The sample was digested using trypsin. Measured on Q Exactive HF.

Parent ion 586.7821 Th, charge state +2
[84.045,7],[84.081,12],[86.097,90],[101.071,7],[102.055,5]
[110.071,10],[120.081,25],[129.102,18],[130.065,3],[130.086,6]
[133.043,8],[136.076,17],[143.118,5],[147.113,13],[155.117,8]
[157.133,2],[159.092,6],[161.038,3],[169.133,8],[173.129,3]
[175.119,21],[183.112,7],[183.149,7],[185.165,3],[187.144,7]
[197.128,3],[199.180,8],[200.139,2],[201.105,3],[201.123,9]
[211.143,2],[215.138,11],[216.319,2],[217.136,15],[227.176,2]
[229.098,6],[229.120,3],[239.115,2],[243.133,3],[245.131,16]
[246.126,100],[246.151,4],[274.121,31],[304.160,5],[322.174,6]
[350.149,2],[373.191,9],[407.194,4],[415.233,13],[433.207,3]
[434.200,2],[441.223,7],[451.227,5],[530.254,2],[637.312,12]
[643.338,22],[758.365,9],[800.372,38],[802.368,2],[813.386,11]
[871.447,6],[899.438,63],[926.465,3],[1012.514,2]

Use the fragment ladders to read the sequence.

The precursor has m/z 586.7821 and charge 2+, which gives a neutral mass of 1171.550 Da.

The y series goes from the C-terminus, and its starting value is water plus a proton (19.018):
y1 175.119: +156.101 = R
y2 304.160: +129.041 = E
y3 451.227: +147.067 = F
y4 637.312: +186.085 = W
y5 800.372: +163.060 = Y
y6 899.438: +99.066 = V
y7 1012.514: +113.076 = L/I
MH+ exceeds the last y ion by 160.04, corresponding to C(+57.02)

b series, reading in from the N-terminus, initial value a proton (1.007):
b2 274.121: +273.114 = a gap that fits C(+57.02) + L/I, or S + W (order open)
b3 373.191: +99.070 = V

The matching sequence is C[Carbamidomethyl]IVYWFER, which has a calculated mass of 1171.548 Da. The masses do not tell L from I, so that choice is not read from the ladders.

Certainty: very strong
Explained peaks: 175.119 y1 +R, 304.160 y2 +E, 451.227 y3 +F, 637.312 y4 +W, 800.372 y5 +Y, 899.438 y6 +V, 1012.514 y7 +I, 274.121 b2 +C[Carbamidomethyl]I, 373.191 b3 +V, 434.200 y3-NH3, 441.223 y6-H2O(2+), 133.043 a1, 246.126 a2, 350.149 int YW, 84.045 Imm-E-H2O, 86.097 Imm-L/I, 102.055 Imm-E, 120.081 Imm-F, 136.076 Imm-Y, 159.092 Imm-W